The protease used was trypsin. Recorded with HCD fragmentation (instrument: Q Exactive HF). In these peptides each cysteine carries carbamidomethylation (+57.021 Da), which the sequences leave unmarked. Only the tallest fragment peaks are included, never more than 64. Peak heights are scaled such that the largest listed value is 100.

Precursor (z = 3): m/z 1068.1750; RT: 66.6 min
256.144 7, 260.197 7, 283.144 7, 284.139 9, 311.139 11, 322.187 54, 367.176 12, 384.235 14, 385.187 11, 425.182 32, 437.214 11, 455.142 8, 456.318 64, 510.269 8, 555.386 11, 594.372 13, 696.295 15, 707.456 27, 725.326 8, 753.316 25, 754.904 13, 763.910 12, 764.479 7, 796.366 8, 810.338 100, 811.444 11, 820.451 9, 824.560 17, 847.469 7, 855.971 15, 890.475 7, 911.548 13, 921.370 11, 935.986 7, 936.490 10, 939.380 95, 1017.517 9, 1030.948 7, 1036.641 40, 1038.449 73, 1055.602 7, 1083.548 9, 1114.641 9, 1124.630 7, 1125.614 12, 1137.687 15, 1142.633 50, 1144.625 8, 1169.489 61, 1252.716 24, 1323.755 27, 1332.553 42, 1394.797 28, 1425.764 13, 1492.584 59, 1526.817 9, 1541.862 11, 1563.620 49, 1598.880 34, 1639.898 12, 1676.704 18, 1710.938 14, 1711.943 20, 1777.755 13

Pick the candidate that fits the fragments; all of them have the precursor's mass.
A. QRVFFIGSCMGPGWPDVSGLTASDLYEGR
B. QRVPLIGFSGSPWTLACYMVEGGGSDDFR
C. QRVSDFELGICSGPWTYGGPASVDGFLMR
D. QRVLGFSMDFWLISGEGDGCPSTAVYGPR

The answer is B. The number of matched b and y ions is 1 for A, 30 for B, 1 for C and 1 for D.

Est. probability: 0.99
Ion assignments:
| m/z | ion |
|---|---|
| 256.144 | int(PW-CO) |
| 284.139 | int(PW) |
| 311.139 | y5-H2O++ |
| 322.187 | y2+ |
| 367.176 | int(PWT-H2O) |
| 384.235 | b3+ |
| 385.187 | int(PWT) |
| 437.214 | y3+ |
| 455.142 | int(CYM) |
| 594.372 | b5+ |
| 696.295 | y6+ |
| 707.456 | b6+ |
| 753.316 | y7+ |
| 754.904 | b14-H2O++ |
| 763.910 | b14++ |
| 764.479 | b7+ |
| 810.338 | y8+ |
| 811.444 | b15-H2O++ |
| 820.451 | b15++ |
| 855.971 | b16++ |
| 911.548 | b8+ |
| 921.370 | y9-H2O+ |
| 935.986 | b17++ |
| 936.490 | b17++ isotope |
| 939.380 | y9+ |
| 1017.517 | b18++ |
| 1030.948 | y18++ |
| 1038.449 | y10+ |
| 1055.602 | b10+ |
| 1114.641 | a11+ |
| 1124.630 | b11-H2O+ |
| 1125.614 | b11-NH3+ |
| 1142.633 | b11+ |
| 1169.489 | y11+ |
| 1332.553 | y12+ |
| 1425.764 | b13+ |
| 1492.584 | y13+ |
| 1526.817 | b14+ |
| 1563.620 | y14+ |
| 1639.898 | b15+ |
| 1676.704 | y15+ |
| 1710.938 | b16+ |
| 1711.943 | b16+ isotope |
| 1777.755 | y16+ |